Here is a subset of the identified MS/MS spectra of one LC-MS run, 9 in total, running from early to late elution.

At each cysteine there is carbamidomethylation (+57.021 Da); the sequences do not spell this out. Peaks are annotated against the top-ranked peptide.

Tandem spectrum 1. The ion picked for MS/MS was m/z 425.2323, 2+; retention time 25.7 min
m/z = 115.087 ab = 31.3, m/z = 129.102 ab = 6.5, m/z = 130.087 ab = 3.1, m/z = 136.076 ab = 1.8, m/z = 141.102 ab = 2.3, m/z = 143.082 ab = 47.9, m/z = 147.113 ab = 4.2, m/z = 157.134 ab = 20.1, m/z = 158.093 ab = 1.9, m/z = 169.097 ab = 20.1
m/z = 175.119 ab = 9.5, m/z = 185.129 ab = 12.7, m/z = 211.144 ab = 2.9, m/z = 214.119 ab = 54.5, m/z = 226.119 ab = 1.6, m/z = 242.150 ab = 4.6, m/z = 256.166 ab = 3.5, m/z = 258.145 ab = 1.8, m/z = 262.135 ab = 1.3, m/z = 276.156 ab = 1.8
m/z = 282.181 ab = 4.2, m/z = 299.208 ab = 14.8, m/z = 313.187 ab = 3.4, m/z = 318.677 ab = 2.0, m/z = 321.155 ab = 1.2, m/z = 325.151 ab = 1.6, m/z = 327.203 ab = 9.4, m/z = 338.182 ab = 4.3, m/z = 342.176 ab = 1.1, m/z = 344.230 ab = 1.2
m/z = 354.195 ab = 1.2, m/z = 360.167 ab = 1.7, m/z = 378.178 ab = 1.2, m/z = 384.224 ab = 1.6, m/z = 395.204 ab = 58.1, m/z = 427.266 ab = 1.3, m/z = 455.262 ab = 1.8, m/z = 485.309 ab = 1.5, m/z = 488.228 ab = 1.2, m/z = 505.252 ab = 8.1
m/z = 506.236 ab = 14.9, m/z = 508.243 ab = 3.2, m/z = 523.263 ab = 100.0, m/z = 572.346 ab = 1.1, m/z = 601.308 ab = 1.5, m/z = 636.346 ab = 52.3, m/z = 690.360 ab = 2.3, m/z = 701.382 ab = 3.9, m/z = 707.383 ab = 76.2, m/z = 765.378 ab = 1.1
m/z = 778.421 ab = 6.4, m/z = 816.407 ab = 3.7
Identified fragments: a2+ 115.087; imm Y 136.076; b2+ 143.082; internal AL-CO 157.134; y1-NH3+ 158.093; y1+ 175.119; internal AL 185.129; b3+ 214.119; internal LQ 242.150; internal AAL 256.166; y4++ 262.135; a4+ 299.208; internal ALQ 313.187; y5++ 318.677; y2-NH3+ 321.155; b4+ 327.203; y2+ 338.182; y6++ 354.195; y3-NH3+ 378.178; internal AALQ 384.224; y3+ 395.204; a5+ 427.266; b5+ 455.262; y4-H2O+ 505.252; y4-NH3+ 506.236; y4+ 523.263; y5+ 636.346; y6-NH3+ 690.360; y6+ 707.383; y7+ 778.421
Rank 1: AAALQGYR
Confidence in the match: 0.99
Elemental formula: C37H60N12O11 | Explained intensity: 88% | Bonds covered: 7 of 7 | Measured neutral mass: 848.450 Da

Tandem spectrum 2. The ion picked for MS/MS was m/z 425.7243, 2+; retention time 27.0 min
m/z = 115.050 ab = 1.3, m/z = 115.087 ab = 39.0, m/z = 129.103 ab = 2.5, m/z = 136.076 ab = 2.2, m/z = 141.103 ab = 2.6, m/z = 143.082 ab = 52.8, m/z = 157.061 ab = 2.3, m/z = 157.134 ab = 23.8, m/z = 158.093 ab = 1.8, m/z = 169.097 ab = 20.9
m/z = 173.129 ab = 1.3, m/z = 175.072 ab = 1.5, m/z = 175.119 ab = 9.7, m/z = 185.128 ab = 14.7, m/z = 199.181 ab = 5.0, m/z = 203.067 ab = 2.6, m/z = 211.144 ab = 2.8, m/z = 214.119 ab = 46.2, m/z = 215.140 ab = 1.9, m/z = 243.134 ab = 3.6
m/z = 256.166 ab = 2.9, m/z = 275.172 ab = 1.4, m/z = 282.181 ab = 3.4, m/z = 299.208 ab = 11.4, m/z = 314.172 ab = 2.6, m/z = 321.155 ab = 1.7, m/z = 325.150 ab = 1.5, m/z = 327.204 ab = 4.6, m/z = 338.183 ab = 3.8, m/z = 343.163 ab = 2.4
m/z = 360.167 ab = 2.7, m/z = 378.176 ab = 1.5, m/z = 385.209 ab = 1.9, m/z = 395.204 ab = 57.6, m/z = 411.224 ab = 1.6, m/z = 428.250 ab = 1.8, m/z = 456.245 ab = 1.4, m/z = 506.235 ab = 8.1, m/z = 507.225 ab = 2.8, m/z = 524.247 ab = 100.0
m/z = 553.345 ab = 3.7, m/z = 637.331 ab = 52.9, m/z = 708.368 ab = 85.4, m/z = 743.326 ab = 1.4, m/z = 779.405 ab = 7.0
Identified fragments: a2+ 115.087; imm Y 136.076; b2+ 143.082; internal AL-CO 157.134; y1-NH3+ 158.093; y1+ 175.119; internal AL 185.128; b3+ 214.119; internal LE-CO 215.140; internal LE 243.134; internal AAL 256.166; a4+ 299.208; internal ALE 314.172; y2-NH3+ 321.155; b4+ 327.204; y2+ 338.183; y3-NH3+ 378.176; internal AALE 385.209; y3+ 395.204; a5+ 428.250; b5+ 456.245; y4-H2O+ 506.235; y4-NH3+ 507.225; y4+ 524.247; y5+ 637.331; y6+ 708.368; y7+ 779.405
Rank 1: AAALEGYR
Confidence in the match: 0.99
Elemental formula: C37H59N11O12 | Explained intensity: 90% | Bonds covered: 7 of 7 | Measured neutral mass: 849.434 Da

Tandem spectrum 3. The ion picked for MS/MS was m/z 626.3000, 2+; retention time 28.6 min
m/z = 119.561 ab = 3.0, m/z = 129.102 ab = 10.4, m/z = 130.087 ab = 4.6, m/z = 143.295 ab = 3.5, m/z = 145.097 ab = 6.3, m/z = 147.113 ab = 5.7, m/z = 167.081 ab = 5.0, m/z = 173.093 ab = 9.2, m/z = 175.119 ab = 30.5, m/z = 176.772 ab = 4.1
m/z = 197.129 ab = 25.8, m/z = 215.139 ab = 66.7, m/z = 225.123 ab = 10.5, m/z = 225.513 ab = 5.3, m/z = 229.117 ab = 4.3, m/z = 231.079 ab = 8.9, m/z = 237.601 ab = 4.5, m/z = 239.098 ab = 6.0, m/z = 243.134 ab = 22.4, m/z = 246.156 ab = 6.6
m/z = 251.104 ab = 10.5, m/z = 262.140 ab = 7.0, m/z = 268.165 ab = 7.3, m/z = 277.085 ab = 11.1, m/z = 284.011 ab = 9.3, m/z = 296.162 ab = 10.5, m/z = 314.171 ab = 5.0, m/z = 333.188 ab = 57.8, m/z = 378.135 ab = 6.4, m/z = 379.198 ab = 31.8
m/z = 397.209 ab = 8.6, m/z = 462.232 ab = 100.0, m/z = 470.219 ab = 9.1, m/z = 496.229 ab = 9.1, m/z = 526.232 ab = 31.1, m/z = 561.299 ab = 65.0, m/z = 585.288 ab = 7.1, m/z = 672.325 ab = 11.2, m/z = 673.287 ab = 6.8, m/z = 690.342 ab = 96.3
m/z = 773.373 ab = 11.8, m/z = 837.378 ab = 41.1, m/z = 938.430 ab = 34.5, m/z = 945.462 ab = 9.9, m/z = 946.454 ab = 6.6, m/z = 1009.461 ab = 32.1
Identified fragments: internal AT-CO 145.097; internal AT 173.093; y1+ 175.119; a2+ 215.139; b2-H2O+ 225.123; internal EV 229.117; b2+ 243.134; y2+ 246.156; internal M[+15.9949]E 277.085; b3-H2O+ 296.162; b3+ 314.171; y3+ 333.188; internal TM[+15.9949]E 378.135; b4-H2O+ 397.209; y4+ 462.232; y9-H2O++ 496.229; y5+ 561.299; y6-H2O+ 672.325; b6-H2O+ 673.287; y6+ 690.342; y7+ 837.378; y8+ 938.430; y9-CH4SO+ 945.462; y9+ 1009.461
Rank 1: ELATM[+15.9949]EVESAR
Confidence in the match: 0.99
Elemental formula: C50H86N14O21S | Explained intensity: 75% | Bonds covered: 9 of 10 | Measured neutral mass: 1250.585 Da

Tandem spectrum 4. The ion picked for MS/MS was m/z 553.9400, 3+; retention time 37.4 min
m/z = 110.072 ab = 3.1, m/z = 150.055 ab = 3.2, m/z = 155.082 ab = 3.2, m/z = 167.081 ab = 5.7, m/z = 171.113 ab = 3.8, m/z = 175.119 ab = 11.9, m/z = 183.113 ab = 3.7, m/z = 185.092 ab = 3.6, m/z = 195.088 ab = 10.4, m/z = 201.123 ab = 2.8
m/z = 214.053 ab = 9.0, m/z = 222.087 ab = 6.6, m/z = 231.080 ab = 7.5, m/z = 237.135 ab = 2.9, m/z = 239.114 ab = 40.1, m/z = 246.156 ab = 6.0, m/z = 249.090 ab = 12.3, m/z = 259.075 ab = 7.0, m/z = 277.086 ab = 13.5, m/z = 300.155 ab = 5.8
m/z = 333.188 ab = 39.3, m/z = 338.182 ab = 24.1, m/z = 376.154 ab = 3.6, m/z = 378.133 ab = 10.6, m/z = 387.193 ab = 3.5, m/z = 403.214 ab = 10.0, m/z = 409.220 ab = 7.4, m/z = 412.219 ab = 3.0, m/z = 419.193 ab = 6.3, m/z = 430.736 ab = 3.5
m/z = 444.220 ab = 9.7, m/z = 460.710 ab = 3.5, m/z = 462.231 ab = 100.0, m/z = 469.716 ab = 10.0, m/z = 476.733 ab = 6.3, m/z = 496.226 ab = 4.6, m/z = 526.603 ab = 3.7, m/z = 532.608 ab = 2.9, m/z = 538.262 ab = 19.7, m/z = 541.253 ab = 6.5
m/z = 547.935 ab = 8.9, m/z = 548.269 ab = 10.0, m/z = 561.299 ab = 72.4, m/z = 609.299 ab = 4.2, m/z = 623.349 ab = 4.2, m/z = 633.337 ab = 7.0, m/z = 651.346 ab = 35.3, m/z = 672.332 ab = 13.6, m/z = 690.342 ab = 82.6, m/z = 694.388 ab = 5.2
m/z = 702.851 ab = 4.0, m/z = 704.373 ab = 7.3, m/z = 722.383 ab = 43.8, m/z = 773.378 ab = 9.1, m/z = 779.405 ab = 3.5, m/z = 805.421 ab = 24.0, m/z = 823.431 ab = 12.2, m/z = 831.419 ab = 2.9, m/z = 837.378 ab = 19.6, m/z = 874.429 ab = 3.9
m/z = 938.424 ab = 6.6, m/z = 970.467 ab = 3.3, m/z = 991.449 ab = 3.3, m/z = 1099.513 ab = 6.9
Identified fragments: imm H 110.072; internal VA 171.113; y1+ 175.119; internal TM[+15.9949]-H2O 231.080; internal HV 237.135; b2+ 239.114; y2+ 246.156; internal TM[+15.9949] 249.090; internal M[+15.9949]E-H2O 259.075; internal M[+15.9949]E 277.086; internal VAE 300.155; y3+ 333.188; b3+ 338.182; internal M[+15.9949]EV 376.154; internal TM[+15.9949]E 378.133; y7-CH4SO++ 387.193; b8-H2O++ 403.214; b4+ 409.220; b8++ 412.219; y7++ 419.193; y4-H2O+ 444.220; y8-H2O++ 460.710; y4+ 462.231; y8++ 469.716; b9-H2O++ 476.733; y9-H2O++ 496.226; precursor-CH4SO+++ 532.608; b5+ 538.262; b10-H2O++ 541.253; precursor-H2O+++ 547.935; precursor-NH3+++ 548.269; y5+ 561.299; a6+ 623.349; b6-H2O+ 633.337; b6+ 651.346; y6-H2O+ 672.332; y6+ 690.342; a7+ 694.388; b7-H2O+ 704.373; b7+ 722.383; y7-CH4SO+ 773.378; b8-H2O+ 805.421; b8+ 823.431; y7+ 837.378; y8-CH4SO+ 874.429; y8+ 938.424; b9+ 970.467; y9-H2O+ 991.449; b10+ 1099.513
Rank 1: THVAELATM[+15.9949]EVESAR
Confidence in the match: 0.99
Elemental formula: C68H114N20O26S | Explained intensity: 92% | Bonds covered: 13 of 14 | Measured neutral mass: 1658.798 Da

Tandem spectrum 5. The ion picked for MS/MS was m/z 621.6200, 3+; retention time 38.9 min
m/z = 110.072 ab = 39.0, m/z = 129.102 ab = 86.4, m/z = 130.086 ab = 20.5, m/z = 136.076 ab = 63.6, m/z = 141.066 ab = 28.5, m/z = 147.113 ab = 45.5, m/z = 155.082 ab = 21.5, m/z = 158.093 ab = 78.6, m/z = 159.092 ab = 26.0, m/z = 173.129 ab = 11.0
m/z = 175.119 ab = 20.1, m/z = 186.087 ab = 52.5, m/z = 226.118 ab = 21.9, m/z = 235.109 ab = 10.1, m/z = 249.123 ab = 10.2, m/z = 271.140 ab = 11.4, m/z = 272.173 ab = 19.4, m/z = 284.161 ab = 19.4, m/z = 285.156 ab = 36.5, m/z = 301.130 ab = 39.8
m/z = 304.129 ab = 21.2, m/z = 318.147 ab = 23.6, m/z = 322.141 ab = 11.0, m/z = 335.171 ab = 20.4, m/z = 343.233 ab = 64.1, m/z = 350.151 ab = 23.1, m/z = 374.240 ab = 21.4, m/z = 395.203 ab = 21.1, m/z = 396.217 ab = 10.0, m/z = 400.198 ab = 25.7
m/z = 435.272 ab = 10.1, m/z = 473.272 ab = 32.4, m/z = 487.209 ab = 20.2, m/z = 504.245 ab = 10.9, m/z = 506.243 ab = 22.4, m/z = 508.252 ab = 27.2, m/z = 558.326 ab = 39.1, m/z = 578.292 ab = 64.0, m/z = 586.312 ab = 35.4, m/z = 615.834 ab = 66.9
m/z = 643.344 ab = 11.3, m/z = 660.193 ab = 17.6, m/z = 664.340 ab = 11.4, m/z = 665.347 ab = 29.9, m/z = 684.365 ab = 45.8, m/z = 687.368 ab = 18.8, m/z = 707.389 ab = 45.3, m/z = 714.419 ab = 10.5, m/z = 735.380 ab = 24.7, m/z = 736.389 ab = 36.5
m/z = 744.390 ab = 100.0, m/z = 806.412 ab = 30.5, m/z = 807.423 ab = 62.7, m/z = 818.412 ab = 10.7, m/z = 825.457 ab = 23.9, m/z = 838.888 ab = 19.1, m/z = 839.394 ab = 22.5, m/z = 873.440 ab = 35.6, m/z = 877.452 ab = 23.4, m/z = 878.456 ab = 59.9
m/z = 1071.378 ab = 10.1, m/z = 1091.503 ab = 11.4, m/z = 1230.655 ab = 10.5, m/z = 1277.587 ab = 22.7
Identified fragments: imm H 110.072; y1-H2O+ 129.102; y1-NH3+ 130.086; imm Y 136.076; y1+ 147.113; a2+ 158.093; imm W 159.092; b2+ 186.087; b3+ 285.156; y3+ 343.233; internal VYH 400.198; internal YHW 487.209; y5+ 558.326; y6+ 687.368; y7+ 744.390; y14++ 838.888; y14++ M+1 839.394; y8+ 873.440; y10+ 1091.503; y11+ 1277.587
Rank 1: NAVYHWSMEGESQPVK isolated at M+1
Confidence in the match: 0.90
Elemental formula: C82H120N22O26S | Explained intensity: 43% | Bonds covered: 10 of 15 | Measured neutral mass: 1861.838 Da (M+1 peak)

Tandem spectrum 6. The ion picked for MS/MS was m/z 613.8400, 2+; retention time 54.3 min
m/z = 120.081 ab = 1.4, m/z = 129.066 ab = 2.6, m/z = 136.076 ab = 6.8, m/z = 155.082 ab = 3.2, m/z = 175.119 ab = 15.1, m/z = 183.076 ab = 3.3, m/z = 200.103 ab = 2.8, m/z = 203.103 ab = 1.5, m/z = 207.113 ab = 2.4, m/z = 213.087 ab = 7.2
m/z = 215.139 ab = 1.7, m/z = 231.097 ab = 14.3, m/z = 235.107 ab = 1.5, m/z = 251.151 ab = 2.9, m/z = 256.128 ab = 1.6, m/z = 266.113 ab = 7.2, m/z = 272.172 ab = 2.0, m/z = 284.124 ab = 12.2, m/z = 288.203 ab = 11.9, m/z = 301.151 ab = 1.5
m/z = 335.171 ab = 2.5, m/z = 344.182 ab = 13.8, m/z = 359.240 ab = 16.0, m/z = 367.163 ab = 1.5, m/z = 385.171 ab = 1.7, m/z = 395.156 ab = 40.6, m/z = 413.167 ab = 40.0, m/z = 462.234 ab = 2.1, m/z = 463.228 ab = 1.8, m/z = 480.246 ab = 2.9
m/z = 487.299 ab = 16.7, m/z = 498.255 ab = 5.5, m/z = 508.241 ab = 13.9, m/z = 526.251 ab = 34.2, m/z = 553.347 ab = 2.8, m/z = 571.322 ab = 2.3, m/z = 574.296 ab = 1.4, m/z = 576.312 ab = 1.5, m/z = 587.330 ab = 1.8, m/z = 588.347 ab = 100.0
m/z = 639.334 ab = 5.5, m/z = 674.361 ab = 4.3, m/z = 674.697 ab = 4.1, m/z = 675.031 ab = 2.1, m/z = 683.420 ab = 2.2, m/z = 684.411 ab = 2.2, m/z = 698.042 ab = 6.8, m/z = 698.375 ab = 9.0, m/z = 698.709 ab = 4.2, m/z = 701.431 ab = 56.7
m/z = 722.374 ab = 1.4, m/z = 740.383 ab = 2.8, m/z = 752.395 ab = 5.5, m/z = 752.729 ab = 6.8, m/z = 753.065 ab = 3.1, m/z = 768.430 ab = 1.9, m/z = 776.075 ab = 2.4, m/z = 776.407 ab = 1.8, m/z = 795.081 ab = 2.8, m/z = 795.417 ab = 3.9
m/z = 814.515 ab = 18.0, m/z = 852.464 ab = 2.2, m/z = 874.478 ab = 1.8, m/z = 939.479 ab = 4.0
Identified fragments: a2+ 155.082; y1+ 175.119; b2+ 183.076; internal QA 200.103; internal TE-CO 203.103; internal TE-H2O 213.087; internal IT 215.139; internal TE 231.097; a3+ 256.128; b3-H2O+ 266.113; b3+ 284.124; y2+ 288.203; internal TQA 301.151; internal TEL 344.182; y3+ 359.240; a4+ 385.171; b4-H2O+ 395.156; b4+ 413.167; y4+ 487.299; a5+ 498.255; b5-H2O+ 508.241; b5+ 526.251; y5-NH3+ 571.322; y5+ 588.347; b6+ 639.334; y6-H2O+ 683.420; y6-NH3+ 684.411; y6+ 701.431; b7-H2O+ 722.374; b7+ 740.383; y7+ 814.515; b9+ 939.479
Rank 1: [-17.0265]-QATELITQALR
Confidence in the match: 0.99
Elemental formula: C53H91N15O18 | Explained intensity: 82% | Bonds covered: 9 of 10 | Measured neutral mass: 1225.665 Da

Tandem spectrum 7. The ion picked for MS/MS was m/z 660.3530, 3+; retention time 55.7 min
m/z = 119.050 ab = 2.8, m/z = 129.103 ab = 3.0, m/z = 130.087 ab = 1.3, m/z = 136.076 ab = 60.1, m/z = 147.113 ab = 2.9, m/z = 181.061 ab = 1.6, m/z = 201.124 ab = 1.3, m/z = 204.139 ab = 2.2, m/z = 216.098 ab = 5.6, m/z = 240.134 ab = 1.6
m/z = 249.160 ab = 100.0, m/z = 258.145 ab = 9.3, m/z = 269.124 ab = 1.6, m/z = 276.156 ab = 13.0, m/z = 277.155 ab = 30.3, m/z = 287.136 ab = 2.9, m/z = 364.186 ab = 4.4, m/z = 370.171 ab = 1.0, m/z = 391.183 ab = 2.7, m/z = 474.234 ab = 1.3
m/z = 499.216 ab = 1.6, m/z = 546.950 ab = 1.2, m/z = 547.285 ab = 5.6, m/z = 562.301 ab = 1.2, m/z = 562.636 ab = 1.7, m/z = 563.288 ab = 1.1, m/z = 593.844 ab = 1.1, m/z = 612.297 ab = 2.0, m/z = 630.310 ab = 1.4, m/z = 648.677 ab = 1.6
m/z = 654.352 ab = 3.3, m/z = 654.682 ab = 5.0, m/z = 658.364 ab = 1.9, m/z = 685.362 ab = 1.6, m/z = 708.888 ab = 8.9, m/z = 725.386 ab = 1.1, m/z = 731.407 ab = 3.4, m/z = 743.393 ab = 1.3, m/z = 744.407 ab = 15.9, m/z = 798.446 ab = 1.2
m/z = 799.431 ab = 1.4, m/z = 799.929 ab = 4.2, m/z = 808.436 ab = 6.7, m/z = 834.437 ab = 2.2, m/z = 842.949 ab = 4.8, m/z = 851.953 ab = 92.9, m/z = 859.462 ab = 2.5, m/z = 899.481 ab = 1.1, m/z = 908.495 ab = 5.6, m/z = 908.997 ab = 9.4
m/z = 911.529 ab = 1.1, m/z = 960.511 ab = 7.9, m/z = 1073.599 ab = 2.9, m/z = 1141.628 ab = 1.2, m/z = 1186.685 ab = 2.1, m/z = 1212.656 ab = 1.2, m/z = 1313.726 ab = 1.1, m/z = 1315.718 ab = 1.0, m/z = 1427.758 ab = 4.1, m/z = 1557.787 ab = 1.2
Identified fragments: y1-H2O+ 129.103; y1-NH3+ 130.087; imm Y 136.076; y1+ 147.113; internal LS 201.124; internal SQ 216.098; a2+ 249.160; y2-H2O+ 258.145; internal SQA-H2O 269.124; y2+ 276.156; b2+ 277.155; internal SQA 287.136; b3+ 364.186; y3+ 391.183; b4-H2O+ 474.234; y4+ 547.285; b5+ 563.288; y10++ 593.844; precursor-H2O+++ 654.352; precursor-NH3+++ 654.682; y11++ 658.364; y12++ 708.888; y6+ 731.407; y13++ 744.407; y14-H2O++ 799.431; y14-NH3++ 799.929; y14++ 808.436; y15-H2O++ 842.949; y15++ 851.953; y7+ 859.462; y16++ 908.495; y16++ M+1 908.997; y8+ 960.511; y9+ 1073.599; y10+ 1186.685; y11+ 1315.718
Rank 1: YLSQATELITQALRDEK
Confidence in the match: 0.99
Elemental formula: C86H143N23O30 | Explained intensity: 92% | Bonds covered: 15 of 16 | Measured neutral mass: 1978.037 Da

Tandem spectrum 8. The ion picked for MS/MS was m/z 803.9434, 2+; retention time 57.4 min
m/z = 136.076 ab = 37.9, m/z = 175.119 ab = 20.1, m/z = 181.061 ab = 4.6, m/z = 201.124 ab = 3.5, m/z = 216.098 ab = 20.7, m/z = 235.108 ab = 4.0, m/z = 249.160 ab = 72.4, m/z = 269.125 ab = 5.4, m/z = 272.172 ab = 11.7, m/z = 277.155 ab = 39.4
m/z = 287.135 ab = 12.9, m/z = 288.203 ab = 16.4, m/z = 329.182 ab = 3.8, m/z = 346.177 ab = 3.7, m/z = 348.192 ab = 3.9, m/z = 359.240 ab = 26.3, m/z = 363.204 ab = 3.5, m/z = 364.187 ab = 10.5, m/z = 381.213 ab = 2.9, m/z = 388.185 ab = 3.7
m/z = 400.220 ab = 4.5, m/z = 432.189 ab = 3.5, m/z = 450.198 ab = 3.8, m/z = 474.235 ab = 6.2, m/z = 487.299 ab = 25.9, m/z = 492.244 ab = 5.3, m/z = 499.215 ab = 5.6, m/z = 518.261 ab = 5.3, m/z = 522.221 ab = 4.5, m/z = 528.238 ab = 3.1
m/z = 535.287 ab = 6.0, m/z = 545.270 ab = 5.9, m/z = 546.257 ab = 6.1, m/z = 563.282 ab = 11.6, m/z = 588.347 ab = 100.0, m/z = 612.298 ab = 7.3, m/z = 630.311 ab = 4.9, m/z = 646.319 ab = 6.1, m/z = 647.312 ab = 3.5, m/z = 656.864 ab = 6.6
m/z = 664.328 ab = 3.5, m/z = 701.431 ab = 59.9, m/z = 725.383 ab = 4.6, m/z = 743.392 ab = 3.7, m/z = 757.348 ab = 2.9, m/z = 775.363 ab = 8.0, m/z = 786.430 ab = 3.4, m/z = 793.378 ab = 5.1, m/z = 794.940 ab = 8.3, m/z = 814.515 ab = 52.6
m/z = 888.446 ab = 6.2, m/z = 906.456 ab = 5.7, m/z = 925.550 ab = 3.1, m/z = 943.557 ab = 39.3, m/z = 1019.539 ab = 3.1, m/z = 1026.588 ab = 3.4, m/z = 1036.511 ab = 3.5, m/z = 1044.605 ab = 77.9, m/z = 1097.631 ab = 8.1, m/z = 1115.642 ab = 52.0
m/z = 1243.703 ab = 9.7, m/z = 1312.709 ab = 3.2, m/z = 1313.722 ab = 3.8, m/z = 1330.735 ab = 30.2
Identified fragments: imm Y 136.076; y1+ 175.119; internal LS 201.124; internal SQ 216.098; a2+ 249.160; internal SQA-H2O 269.125; b2+ 277.155; internal SQA 287.135; y2+ 288.203; internal LSQ 329.182; b3-H2O+ 346.177; y3+ 359.240; b3+ 364.187; internal SQAT 388.185; internal LSQA 400.220; b4-H2O+ 474.235; y4+ 487.299; b4+ 492.244; a5+ 535.287; b5-H2O+ 545.270; b5-NH3+ 546.257; b5+ 563.282; y5+ 588.347; b6-H2O+ 646.319; y12-H2O++ 656.864; b6+ 664.328; y6+ 701.431; b7-H2O+ 775.363; b7+ 793.378; precursor-H2O++ 794.940; y7+ 814.515; b8-H2O+ 888.446; b8+ 906.456; y8-H2O+ 925.550; y8+ 943.557; b9+ 1019.539; y9-H2O+ 1026.588; y9+ 1044.605; y10-H2O+ 1097.631; y10+ 1115.642; y11+ 1243.703; y12+ 1330.735
Rank 1: YLSQATELITQALR
Confidence in the match: 0.99
Elemental formula: C71H119N19O23 | Explained intensity: 90% | Bonds covered: 12 of 13 | Measured neutral mass: 1605.872 Da

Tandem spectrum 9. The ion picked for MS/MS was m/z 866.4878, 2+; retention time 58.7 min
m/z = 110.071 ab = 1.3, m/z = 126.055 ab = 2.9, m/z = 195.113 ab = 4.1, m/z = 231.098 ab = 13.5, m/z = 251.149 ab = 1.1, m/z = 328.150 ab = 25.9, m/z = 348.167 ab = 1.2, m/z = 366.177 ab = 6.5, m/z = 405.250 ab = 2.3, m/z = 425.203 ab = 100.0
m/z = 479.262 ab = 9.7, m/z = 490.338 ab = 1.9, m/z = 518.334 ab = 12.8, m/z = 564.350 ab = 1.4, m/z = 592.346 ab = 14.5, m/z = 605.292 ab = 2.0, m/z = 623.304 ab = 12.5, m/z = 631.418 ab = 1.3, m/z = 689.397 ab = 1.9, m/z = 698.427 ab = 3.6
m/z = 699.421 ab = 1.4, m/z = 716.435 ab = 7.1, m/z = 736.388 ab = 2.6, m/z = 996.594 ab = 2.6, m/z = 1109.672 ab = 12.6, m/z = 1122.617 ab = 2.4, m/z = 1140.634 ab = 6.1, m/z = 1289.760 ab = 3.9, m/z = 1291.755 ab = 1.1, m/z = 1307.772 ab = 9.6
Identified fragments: imm H 110.071; internal PP 195.113; y2+ 231.098; internal LH 251.149; y3+ 328.150; b3-H2O+ 348.167; b3+ 366.177; internal LPPP 405.250; y4+ 425.203; b4+ 479.262; internal PPPLI 518.334; a5+ 564.350; b5+ 592.346; y6-H2O+ 605.292; y6+ 623.304; b6+ 689.397; y7+ 736.388; b9+ 996.594; b10+ 1109.672; y11-H2O+ 1122.617; y11+ 1140.634; b12-H2O+ 1289.760; b12+ 1307.772
Rank 1: DLHILPPPLIPTPPPD
Confidence in the match: 0.99
Elemental formula: C83H130N18O22 | Explained intensity: 93% | Bonds covered: 9 of 15 | Measured neutral mass: 1730.961 Da

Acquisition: Derived from Homo sapiens. Peptide fragmentation: HCD.